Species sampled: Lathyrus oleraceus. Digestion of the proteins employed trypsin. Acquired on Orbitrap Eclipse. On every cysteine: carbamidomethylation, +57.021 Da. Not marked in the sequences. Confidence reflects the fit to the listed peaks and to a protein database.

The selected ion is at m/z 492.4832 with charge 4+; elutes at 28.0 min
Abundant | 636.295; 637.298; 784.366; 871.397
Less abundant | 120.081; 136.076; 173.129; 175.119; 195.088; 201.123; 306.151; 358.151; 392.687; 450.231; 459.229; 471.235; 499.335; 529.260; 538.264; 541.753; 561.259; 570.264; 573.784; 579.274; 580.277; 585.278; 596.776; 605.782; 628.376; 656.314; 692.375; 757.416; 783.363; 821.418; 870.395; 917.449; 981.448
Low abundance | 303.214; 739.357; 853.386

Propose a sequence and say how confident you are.
GHYLNATAGTCEEM(+15.99)LKR
Probability: 99%

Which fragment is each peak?
immonium Y 136.08
y1 175.12
b2 195.09
y2 303.21
b3 358.15
b4 471.24
y4-CH4SO 499.34
y9-CH4SO²⁺ 538.26
y8²⁺ 541.75
y9-H2O²⁺ 561.26
y9²⁺ 570.26
y10-CH4SO²⁺ 573.78
b5 585.28
y10-H2O²⁺ 596.78
y10²⁺ 605.78
y5-CH4SO 628.38
y16³⁺ 637.30
b6 656.31
y5 692.38
b7-H2O 739.36
y6-CH4SO 757.42
y6 821.42
y7-CH4SO 917.45
y7 981.45
Further peaks fit a co-eluting peptide: LSFGESTSR [z=2] - b2 201.12, y4 450.23, y5 579.27, y6 636.30, y7 783.36, y8 870.40